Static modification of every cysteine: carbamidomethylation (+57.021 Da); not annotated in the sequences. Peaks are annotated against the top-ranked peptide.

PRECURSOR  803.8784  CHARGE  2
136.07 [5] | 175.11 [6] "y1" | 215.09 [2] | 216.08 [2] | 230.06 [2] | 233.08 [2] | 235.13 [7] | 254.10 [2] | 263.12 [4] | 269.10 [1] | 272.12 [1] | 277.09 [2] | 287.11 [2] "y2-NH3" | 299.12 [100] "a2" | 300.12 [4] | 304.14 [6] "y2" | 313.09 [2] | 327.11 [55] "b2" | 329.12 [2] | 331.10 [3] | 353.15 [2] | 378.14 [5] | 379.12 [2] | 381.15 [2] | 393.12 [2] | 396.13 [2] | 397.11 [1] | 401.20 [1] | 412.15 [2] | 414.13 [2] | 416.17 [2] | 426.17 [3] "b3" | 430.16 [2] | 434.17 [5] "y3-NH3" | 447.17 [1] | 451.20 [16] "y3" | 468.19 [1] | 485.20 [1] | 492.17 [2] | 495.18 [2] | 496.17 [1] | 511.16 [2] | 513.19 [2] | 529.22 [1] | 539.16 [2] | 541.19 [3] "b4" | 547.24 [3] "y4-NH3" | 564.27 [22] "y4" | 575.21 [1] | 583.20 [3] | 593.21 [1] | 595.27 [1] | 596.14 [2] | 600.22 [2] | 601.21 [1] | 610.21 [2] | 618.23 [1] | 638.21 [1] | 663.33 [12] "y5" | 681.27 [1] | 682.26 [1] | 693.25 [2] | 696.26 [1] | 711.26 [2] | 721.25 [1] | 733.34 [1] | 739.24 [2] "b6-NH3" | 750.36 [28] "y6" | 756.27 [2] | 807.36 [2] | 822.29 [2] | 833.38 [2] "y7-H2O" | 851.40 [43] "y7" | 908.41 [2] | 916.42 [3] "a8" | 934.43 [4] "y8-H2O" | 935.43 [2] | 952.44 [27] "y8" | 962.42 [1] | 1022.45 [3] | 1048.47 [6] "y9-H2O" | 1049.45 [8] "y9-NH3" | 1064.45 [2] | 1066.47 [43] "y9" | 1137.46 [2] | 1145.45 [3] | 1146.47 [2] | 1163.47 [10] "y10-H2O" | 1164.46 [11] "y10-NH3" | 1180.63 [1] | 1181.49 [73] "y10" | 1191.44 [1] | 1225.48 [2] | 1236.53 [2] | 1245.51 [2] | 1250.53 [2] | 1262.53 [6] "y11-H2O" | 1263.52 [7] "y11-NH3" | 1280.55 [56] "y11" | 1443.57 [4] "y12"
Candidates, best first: {"YYVDNTTSVLFER": "confident"}
Formula: C73H107N17O24; Intensity explained: 81%; Bonds covered: 12 of 12; Protein: 3-hydroxyanthranilate 3,4-dioxygenase (HAAO, A0A671V7P0); Residues: 121-133; Protein's organism: Sparus aurata; Precursor neutral mass: 1605.742 Da; Order taken from the database: none

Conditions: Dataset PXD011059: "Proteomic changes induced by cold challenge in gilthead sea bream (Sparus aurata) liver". Species: Sparus aurata. Recorded for this sample: material: liver (pool of three fish); time: t0 (start, 18 °C); medium: experimental feed formulation; setting: recirculating aquaculture system tanks; extract: urea/thiourea/CHAPS protein extract, filter-aided tryptic digest. The sample was digested using trypsin. Analysis was carried out on Q-Tof Ultima. MS2 resolution: low (0.5 m/z tolerance).